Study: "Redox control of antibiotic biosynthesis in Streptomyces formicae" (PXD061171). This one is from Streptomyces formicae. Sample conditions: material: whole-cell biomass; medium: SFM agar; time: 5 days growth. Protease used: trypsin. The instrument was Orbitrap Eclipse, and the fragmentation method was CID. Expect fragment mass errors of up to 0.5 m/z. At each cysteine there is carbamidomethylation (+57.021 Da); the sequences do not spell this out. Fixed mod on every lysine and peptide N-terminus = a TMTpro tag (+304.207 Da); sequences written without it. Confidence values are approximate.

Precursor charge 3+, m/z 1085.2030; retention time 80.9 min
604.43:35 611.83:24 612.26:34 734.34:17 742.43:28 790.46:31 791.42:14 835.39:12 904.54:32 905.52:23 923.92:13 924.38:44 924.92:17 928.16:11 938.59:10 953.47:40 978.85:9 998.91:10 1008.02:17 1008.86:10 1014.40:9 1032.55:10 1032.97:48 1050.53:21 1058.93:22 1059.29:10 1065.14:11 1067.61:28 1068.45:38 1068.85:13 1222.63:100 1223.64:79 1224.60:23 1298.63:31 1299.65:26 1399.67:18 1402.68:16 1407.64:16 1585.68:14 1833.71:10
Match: SSTSTESNTVTWNFGQPGYYGAYK
Reliability: 90%
Modifications: only the fixed ones | Chemical formula: C134[13C]14H215N31[15N]4O47 | Theoretical neutral mass: 3252.5861 Da | Precursor error: +0.3 ppm | Bond coverage: 9 of 23 | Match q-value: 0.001 | Organism: Streptomyces formicae | Precursor neutral mass: 3252.587 Da | Peptide ends: one end was not made by the enzyme | Residues whose order the peaks leave open: S1-V10, N13-F14, G15-Q16, G21-K24
Ions assigned: {"y4": 742.43, "y5 +Y": 905.52, "y6 +Y": 1068.45, "y8 +PG": 1222.63, "y8^2": 611.83, "y10 +GQ": 1407.64, "y12^2 +NF": 835.39, "y13^2 +W": 928.16, "y14^2 +T": 978.85, "b10": 1298.63, "b11 +T": 1399.67, "b12 +W": 1585.68, "b14^2 +NF": 924.38, "b17^2 +GQP": 1065.14, "y6-H2O": 1050.53, "y8 13C": 1223.64, "b10 13C": 1299.65}